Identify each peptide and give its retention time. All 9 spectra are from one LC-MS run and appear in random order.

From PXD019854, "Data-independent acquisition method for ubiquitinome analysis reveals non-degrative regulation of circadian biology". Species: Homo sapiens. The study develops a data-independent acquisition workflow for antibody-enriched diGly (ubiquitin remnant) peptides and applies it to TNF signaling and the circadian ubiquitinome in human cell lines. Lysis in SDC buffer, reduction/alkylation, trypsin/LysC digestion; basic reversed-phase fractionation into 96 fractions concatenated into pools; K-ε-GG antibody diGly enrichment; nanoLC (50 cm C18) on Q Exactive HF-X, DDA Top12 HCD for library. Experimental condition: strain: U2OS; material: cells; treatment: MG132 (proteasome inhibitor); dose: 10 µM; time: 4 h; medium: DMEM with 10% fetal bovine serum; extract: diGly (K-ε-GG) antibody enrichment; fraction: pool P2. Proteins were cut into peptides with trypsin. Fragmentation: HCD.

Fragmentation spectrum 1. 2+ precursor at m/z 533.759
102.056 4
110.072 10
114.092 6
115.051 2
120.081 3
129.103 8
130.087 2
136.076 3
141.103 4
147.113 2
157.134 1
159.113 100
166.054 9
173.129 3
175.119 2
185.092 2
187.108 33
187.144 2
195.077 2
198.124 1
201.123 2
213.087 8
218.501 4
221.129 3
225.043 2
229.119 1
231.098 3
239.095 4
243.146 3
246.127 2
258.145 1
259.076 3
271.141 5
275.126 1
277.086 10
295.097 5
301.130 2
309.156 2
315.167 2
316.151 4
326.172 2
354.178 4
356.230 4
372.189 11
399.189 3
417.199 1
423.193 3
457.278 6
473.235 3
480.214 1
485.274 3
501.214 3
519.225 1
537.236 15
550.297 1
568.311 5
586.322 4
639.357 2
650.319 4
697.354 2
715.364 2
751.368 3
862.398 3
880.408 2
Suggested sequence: SVETLK(gg)EM(ox) (prob. 0.99)
Assignments:
102.056 4 immonium E
110.072 10 ?
114.092 6 ?
115.051 2 ?
120.081 3 ?
129.103 8 ?
130.087 2 ?
136.076 3 ?
141.103 4 ?
147.113 2 ?
157.134 1 ?
159.113 100 a2
166.054 9 y1
173.129 3 ?
175.119 2 ?
185.092 2 ?
187.108 33 b2
187.144 2 ?
195.077 2 ?
198.124 1 ?
201.123 2 internal VE-CO
213.087 8 ?
218.501 4 ?
221.129 3 ?
225.043 2 ?
229.119 1 internal VE
231.098 3 y2-CH4SO
239.095 4 ?
243.146 3 ?
246.127 2 ?
258.145 1 ?
259.076 3 ?
271.141 5 ?
275.126 1 ?
277.086 10 y2-H2O
295.097 5 y2
301.130 2 ?
309.156 2 ?
315.167 2 ?
316.151 4 b3
326.172 2 ?
354.178 4 internal K(gg)E-H2O
356.230 4 internal LK(gg)
372.189 11 internal K(gg)E
399.189 3 b4-H2O
417.199 1 b4
423.193 3 ?
457.278 6 internal TLK(gg)
473.235 3 y3-CH4SO
480.214 1 ?
485.274 3 internal LK(gg)E
501.214 3 ?
519.225 1 y3-H2O
537.236 15 y3
550.297 1 ?
568.311 5 ?
586.322 4 y4-CH4SO
639.357 2 ?
650.319 4 y4
697.354 2 ?
715.364 2 ?
751.368 3 y5
862.398 3 y6-H2O
880.408 2 y6
Retention time: 25.5 min

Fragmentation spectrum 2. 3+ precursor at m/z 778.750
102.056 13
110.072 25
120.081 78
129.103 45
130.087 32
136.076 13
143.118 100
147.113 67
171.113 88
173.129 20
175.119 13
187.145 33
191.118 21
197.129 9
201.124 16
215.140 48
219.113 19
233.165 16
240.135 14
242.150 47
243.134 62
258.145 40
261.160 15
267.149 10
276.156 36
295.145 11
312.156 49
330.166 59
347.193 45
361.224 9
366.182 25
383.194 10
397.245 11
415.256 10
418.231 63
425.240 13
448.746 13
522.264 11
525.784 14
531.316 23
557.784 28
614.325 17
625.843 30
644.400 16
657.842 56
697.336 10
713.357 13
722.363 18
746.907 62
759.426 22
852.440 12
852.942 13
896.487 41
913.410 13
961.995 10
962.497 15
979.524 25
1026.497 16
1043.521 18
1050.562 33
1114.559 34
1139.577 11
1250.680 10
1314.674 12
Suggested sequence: K(gg)AVAFFLESIAM(ox)HDIIAAEK (prob. 0.90)
Assignments:
102.056 13 immonium E
110.072 25 immonium H
120.081 78 immonium F
129.103 45 y1-H2O
130.087 32 y1-NH3
136.076 13 ?
143.118 100 internal AV-CO
147.113 67 y1
171.113 88 internal AV
173.129 20 internal SI-CO
175.119 13 ?
187.145 33 ?
191.118 21 internal AF-CO
197.129 9 ?
201.124 16 internal SI
215.140 48 internal LE-CO
219.113 19 internal AF
233.165 16 internal FL-CO
240.135 14 ?
242.150 47 internal AVA
243.134 62 internal LE
258.145 40 y2-H2O
261.160 15 internal FL
267.149 10 internal FF-CO
276.156 36 y2
295.145 11 internal FF
312.156 49 ?
330.166 59 y3-NH3
347.193 45 y3
361.224 9 ?
366.182 25 internal AFF
383.194 10 ?
397.245 11 ?
415.256 10 ?
418.231 63 y4
425.240 13 ?
448.746 13 y8^2+
522.264 11 y9^2+
525.784 14 y10-CH4SO^2+
531.316 23 y5
557.784 28 y10^2+
614.325 17 y11^2+
625.843 30 y12-CH4SO^2+
644.400 16 y6
657.842 56 y12^2+
697.336 10 ?
713.357 13 y13-H2O^2+
722.363 18 y13^2+
746.907 62 ?
759.426 22 y7
852.440 12 y15^2+
852.942 13 y15^2+ 13C
896.487 41 y8
913.410 13 ?
961.995 10 ?
962.497 15 ?
979.524 25 y9-CH4SO
1026.497 16 y9-NH3
1043.521 18 y9
1050.562 33 y10-CH4SO
1114.559 34 y10
1139.577 11 ?
1250.680 10 y12-CH4SO
1314.674 12 y12
Retention time: 94.7 min

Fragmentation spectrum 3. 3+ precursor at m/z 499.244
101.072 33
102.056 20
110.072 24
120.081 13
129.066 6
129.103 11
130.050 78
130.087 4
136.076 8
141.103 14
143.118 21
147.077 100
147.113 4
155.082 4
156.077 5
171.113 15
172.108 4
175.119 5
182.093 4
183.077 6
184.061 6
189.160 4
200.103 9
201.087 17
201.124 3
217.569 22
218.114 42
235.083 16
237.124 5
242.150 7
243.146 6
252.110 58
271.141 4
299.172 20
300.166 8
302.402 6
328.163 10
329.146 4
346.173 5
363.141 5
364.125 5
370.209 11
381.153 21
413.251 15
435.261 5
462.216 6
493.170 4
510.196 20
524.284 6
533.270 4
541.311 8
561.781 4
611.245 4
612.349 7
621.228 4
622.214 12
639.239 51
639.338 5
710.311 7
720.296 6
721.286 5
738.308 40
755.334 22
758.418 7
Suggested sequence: NHEEEVK(gg)GLQAQ (prob. 0.99)
Assignments:
101.072 33 immonium Q
102.056 20 immonium E
110.072 24 immonium H
120.081 13 ?
129.066 6 y1-H2O
129.103 11 ?
130.050 78 y1-NH3
130.087 4 ?
136.076 8 ?
141.103 14 ?
143.118 21 internal GL-CO
147.077 100 y1
147.113 4 ?
155.082 4 ?
156.077 5 ?
171.113 15 internal GL
172.108 4 ?
175.119 5 ?
182.093 4 ?
183.077 6 ?
184.061 6 ?
189.160 4 ?
200.103 9 y2-H2O
201.087 17 y2-NH3
201.124 3 ?
217.569 22 ?
218.114 42 y2
235.083 16 b2-NH3
237.124 5 ?
242.150 7 internal LQ
243.146 6 ?
252.110 58 b2
271.141 4 ?
299.172 20 internal GLQ
300.166 8 internal K(gg)G
302.402 6 ?
328.163 10 y3-H2O
329.146 4 y3-NH3
346.173 5 y3
363.141 5 b3-H2O
364.125 5 b3-NH3
370.209 11 internal GLQA
381.153 21 b3
413.251 15 internal K(gg)GL
435.261 5 ?
462.216 6 ?
493.170 4 b4-NH3
510.196 20 b4
524.284 6 ?
533.270 4 ?
541.311 8 internal K(gg)GLQ
561.781 4 ?
611.245 4 a5
612.349 7 ?
621.228 4 b5-H2O
622.214 12 b5-NH3
639.239 51 b5
639.338 5 ?
710.311 7 a6
720.296 6 b6-H2O
721.286 5 b6-NH3
738.308 40 b6
755.334 22 ?
758.418 7 y6
Retention time: 23.4 min

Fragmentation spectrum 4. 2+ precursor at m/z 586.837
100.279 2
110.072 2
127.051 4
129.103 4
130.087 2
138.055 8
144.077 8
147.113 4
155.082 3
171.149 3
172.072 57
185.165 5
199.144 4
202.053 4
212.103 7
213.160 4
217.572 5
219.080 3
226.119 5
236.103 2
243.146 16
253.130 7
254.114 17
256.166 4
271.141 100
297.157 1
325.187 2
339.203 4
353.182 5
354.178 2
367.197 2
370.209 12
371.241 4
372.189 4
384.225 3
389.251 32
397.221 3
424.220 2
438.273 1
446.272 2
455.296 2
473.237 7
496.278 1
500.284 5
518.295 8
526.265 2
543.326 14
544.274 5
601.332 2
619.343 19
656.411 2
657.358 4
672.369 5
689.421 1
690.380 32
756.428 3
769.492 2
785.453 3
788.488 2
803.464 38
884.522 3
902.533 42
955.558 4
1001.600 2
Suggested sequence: NGVVLATEK(gg)K (prob. 0.99)
Assignments:
100.279 2 ?
110.072 2 ?
127.051 4 ?
129.103 4 y1-H2O
130.087 2 y1-NH3
138.055 8 ?
144.077 8 a2
147.113 4 y1
155.082 3 ?
171.149 3 internal VV-CO
172.072 57 b2
185.165 5 internal VL-CO
199.144 4 internal VV
202.053 4 ?
212.103 7 ?
213.160 4 internal VL
217.572 5 ?
219.080 3 ?
226.119 5 ?
236.103 2 ?
243.146 16 a3
253.130 7 b3-H2O
254.114 17 b3-NH3
256.166 4 internal GVV
271.141 100 b3
297.157 1 ?
325.187 2 ?
339.203 4 ?
353.182 5 b4-NH3
354.178 2 internal EK(gg)-H2O
367.197 2 ?
370.209 12 b4
371.241 4 y2-H2O
372.189 4 internal EK(gg)
384.225 3 ?
389.251 32 y2
397.221 3 ?
424.220 2 ?
438.273 1 ?
446.272 2 ?
455.296 2 ?
473.237 7 internal TEK(gg)
496.278 1 ?
500.284 5 y3-H2O
518.295 8 y3
526.265 2 ?
543.326 14 ?
544.274 5 internal ATEK(gg)
601.332 2 y4-H2O
619.343 19 y4
656.411 2 ?
657.358 4 ?
672.369 5 y5-H2O
689.421 1 ?
690.380 32 y5
756.428 3 ?
769.492 2 ?
785.453 3 y6-H2O
788.488 2 ?
803.464 38 y6
884.522 3 y7-H2O
902.533 42 y7
955.558 4 ?
1001.600 2 y8
Retention time: 27.3 min

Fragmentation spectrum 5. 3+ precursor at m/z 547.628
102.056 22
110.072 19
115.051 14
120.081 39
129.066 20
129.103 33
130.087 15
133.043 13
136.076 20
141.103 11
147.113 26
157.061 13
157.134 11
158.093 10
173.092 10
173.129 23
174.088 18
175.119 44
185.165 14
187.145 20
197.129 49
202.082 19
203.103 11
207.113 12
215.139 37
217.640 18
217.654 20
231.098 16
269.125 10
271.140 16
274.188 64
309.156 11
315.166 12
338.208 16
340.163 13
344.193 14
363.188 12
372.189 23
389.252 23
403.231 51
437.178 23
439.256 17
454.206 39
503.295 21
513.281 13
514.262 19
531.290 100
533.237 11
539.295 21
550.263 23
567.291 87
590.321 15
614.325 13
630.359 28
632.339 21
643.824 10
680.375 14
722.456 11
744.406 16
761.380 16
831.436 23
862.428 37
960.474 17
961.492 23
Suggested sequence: PNGANILVTEENK(gg)K (prob. 0.99)
Assignments:
102.056 22 immonium E
110.072 19 ?
115.051 14 ?
120.081 39 ?
129.066 20 ?
129.103 33 y1-H2O
130.087 15 y1-NH3
133.043 13 ?
136.076 20 ?
141.103 11 ?
147.113 26 y1
157.061 13 ?
157.134 11 ?
158.093 10 ?
173.092 10 ?
173.129 23 ?
174.088 18 ?
175.119 44 ?
185.165 14 ?
187.145 20 ?
197.129 49 ?
202.082 19 ?
203.103 11 ?
207.113 12 ?
215.139 37 ?
217.640 18 ?
217.654 20 ?
231.098 16 ?
269.125 10 b3
271.140 16 ?
274.188 64 ?
309.156 11 ?
315.166 12 ?
338.208 16 ?
340.163 13 b4
344.193 14 ?
363.188 12 ?
372.189 23 y5-H2O^2+
389.252 23 y2
403.231 51 ?
437.178 23 b5-NH3
439.256 17 ?
454.206 39 b5
503.295 21 y3
513.281 13 ?
514.262 19 ?
531.290 100 ?
533.237 11 ?
539.295 21 a6
550.263 23 b6-NH3
567.291 87 b6
590.321 15 ?
614.325 13 y4-H2O
630.359 28 ?
632.339 21 y4
643.824 10 ?
680.375 14 b7
722.456 11 ?
744.406 16 ?
761.380 16 y5
831.436 23 ?
862.428 37 y6
960.474 17 ?
961.492 23 y7
Retention time: 38.0 min

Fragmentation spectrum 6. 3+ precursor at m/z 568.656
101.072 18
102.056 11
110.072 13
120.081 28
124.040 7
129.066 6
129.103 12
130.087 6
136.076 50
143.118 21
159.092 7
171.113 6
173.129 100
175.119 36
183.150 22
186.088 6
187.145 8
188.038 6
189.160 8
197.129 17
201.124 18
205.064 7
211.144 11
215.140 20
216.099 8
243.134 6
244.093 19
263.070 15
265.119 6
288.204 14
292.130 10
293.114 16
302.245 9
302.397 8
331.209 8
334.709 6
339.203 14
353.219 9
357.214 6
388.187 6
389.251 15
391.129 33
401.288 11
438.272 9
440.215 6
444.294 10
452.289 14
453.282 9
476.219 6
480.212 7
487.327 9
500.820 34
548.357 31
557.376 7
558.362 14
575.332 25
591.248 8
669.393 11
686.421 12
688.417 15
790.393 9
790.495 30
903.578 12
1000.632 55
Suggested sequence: SLM(ox)DQIPIK(gg)FLIR (prob. 0.99)
Assignments:
101.072 18 immonium Q
102.056 11 ?
110.072 13 ?
120.081 28 immonium F
124.040 7 ?
129.066 6 ?
129.103 12 ?
130.087 6 ?
136.076 50 ?
143.118 21 ?
159.092 7 ?
171.113 6 ?
173.129 100 a2
175.119 36 y1
183.150 22 ?
186.088 6 ?
187.145 8 ?
188.038 6 ?
189.160 8 ?
197.129 17 ?
201.124 18 b2
205.064 7 ?
211.144 11 ?
215.140 20 ?
216.099 8 ?
243.134 6 ?
244.093 19 ?
263.070 15 ?
265.119 6 ?
288.204 14 y2
292.130 10 ?
293.114 16 ?
302.245 9 ?
302.397 8 ?
331.209 8 ?
334.709 6 ?
339.203 14 internal QIP
353.219 9 ?
357.214 6 ?
388.187 6 ?
389.251 15 ?
391.129 33 internal M(ox)DQ
401.288 11 y3
438.272 9 ?
440.215 6 ?
444.294 10 ?
452.289 14 y6^2+
453.282 9 internal PIK(gg)
476.219 6 ?
480.212 7 ?
487.327 9 ?
500.820 34 y7^2+
548.357 31 y4
557.376 7 ?
558.362 14 ?
575.332 25 ?
591.248 8 b5
669.393 11 ?
686.421 12 ?
688.417 15 ?
790.393 9 ?
790.495 30 y5
903.578 12 y6
1000.632 55 y7
Retention time: 86.5 min

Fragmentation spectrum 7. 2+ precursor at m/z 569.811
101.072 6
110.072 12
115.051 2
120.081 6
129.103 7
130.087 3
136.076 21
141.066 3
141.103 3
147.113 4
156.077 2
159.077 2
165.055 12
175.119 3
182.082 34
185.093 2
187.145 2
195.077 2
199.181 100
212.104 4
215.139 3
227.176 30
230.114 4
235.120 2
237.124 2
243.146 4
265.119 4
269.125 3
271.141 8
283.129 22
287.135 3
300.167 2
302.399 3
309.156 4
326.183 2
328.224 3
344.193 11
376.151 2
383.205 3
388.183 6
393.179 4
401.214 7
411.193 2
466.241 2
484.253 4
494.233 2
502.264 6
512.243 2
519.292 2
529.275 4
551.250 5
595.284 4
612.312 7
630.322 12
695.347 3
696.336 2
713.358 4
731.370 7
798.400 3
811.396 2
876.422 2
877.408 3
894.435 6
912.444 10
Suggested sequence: IITK(gg)GTQTY (prob. 0.99)
Assignments:
101.072 6 immonium Q
110.072 12 ?
115.051 2 ?
120.081 6 ?
129.103 7 ?
130.087 3 ?
136.076 21 immonium Y
141.066 3 internal GT-H2O
141.103 3 ?
147.113 4 ?
156.077 2 ?
159.077 2 internal GT
165.055 12 ?
175.119 3 ?
182.082 34 y1
185.093 2 ?
187.145 2 internal IT-CO
195.077 2 ?
199.181 100 a2
212.104 4 internal TQ-H2O
215.139 3 internal IT
227.176 30 b2
230.114 4 internal TQ
235.120 2 ?
237.124 2 ?
243.146 4 ?
265.119 4 y2-H2O
269.125 3 internal GTQ-H2O
271.141 8 ?
283.129 22 y2
287.135 3 internal GTQ
300.167 2 internal K(gg)G
302.399 3 ?
309.156 4 ?
326.183 2 internal TK(gg)-H2O
328.224 3 b3
344.193 11 internal TK(gg)
376.151 2 ?
383.205 3 internal TK(gg)G-H2O
388.183 6 internal GTQT
393.179 4 y3-H2O
401.214 7 internal TK(gg)G
411.193 2 y3
466.241 2 ?
484.253 4 ?
494.233 2 ?
502.264 6 internal TK(gg)GT
512.243 2 ?
519.292 2 ?
529.275 4 internal K(gg)GTQ
551.250 5 y5-H2O
595.284 4 ?
612.312 7 ?
630.322 12 ?
695.347 3 ?
696.336 2 ?
713.358 4 ?
731.370 7 ?
798.400 3 ?
811.396 2 y6
876.422 2 ?
877.408 3 ?
894.435 6 y7-H2O
912.444 10 y7
Retention time: 30.6 min

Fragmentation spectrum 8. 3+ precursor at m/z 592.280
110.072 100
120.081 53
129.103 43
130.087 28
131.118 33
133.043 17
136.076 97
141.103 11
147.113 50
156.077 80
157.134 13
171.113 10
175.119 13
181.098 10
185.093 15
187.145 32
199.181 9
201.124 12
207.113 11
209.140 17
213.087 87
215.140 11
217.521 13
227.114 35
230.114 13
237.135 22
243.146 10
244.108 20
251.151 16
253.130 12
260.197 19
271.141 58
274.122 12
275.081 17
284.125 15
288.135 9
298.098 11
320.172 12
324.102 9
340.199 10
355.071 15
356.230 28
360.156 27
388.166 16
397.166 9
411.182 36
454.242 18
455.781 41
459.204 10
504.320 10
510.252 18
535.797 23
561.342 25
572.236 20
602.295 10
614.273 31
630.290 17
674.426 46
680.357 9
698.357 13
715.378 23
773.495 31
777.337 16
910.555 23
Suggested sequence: LK(gg)PDFPDAYC(cam)NLAH (prob. 0.99)
Assignments:
110.072 100 immonium H
120.081 53 immonium F
129.103 43 ?
130.087 28 ?
131.118 33 ?
133.043 17 immonium C(cam)
136.076 97 immonium Y
141.103 11 ?
147.113 50 ?
156.077 80 y1
157.134 13 ?
171.113 10 ?
175.119 13 ?
181.098 10 ?
185.093 15 ?
187.145 32 ?
199.181 9 ?
201.124 12 ?
207.113 11 ?
209.140 17 ?
213.087 87 ?
215.140 11 ?
217.521 13 ?
227.114 35 y2
230.114 13 ?
237.135 22 ?
243.146 10 ?
244.108 20 ?
251.151 16 ?
253.130 12 ?
260.197 19 ?
271.141 58 ?
274.122 12 ?
275.081 17 ?
284.125 15 internal PDA
288.135 9 ?
298.098 11 ?
320.172 12 ?
324.102 9 ?
340.199 10 y3
355.071 15 ?
356.230 28 b2
360.156 27 internal PDF
388.166 16 internal C(cam)NL
397.166 9 ?
411.182 36 ?
454.242 18 y4
455.781 41 ?
459.204 10 internal C(cam)NLA
504.320 10 ?
510.252 18 ?
535.797 23 ?
561.342 25 ?
572.236 20 internal PDFPD
602.295 10 internal K(gg)PDF
614.273 31 y5
630.290 17 ?
674.426 46 ?
680.357 9 ?
698.357 13 b5-NH3
715.378 23 b5
773.495 31 ?
777.337 16 y6
910.555 23 ?
Retention time: 67.9 min

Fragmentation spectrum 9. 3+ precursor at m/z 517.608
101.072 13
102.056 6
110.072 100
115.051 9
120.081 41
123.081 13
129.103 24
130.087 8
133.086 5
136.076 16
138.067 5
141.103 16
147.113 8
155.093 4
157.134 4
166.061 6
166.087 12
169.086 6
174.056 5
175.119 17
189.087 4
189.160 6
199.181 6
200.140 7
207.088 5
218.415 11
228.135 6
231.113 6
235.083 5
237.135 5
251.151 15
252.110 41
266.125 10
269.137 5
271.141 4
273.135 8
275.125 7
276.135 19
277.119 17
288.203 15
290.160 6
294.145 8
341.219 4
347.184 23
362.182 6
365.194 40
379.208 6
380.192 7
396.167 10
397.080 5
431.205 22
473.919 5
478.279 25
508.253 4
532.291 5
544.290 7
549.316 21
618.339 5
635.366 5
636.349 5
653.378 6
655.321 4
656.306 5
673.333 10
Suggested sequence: HNLLASK(gg)EIHQF (prob. 0.99)
Assignments:
101.072 13 immonium Q
102.056 6 immonium E
110.072 100 immonium H
115.051 9 ?
120.081 41 immonium F
123.081 13 ?
129.103 24 ?
130.087 8 ?
133.086 5 ?
136.076 16 ?
138.067 5 ?
141.103 16 ?
147.113 8 ?
155.093 4 ?
157.134 4 ?
166.061 6 ?
166.087 12 y1
169.086 6 ?
174.056 5 ?
175.119 17 ?
189.087 4 ?
189.160 6 ?
199.181 6 ?
200.140 7 internal NL-CO
207.088 5 ?
218.415 11 ?
228.135 6 internal NL
231.113 6 ?
235.083 5 b2-NH3
237.135 5 ?
251.151 15 internal IH
252.110 41 b2
266.125 10 internal HQ
269.137 5 ?
271.141 4 ?
273.135 8 ?
275.125 7 ?
276.135 19 y2-H2O
277.119 17 y2-NH3
288.203 15 ?
290.160 6 ?
294.145 8 y2
341.219 4 internal NLL
347.184 23 b3-H2O
362.182 6 internal EIH-H2O
365.194 40 b3
379.208 6 internal IHQ
380.192 7 internal EIH
396.167 10 ?
397.080 5 ?
431.205 22 y3
473.919 5 ?
478.279 25 b4
508.253 4 internal EIHQ
532.291 5 b5-NH3
544.290 7 y4
549.316 21 b5
618.339 5 b6-H2O
635.366 5 ?
636.349 5 b6
653.378 6 ?
655.321 4 y5-H2O
656.306 5 y5-NH3
673.333 10 y5
Retention time: 49.5 min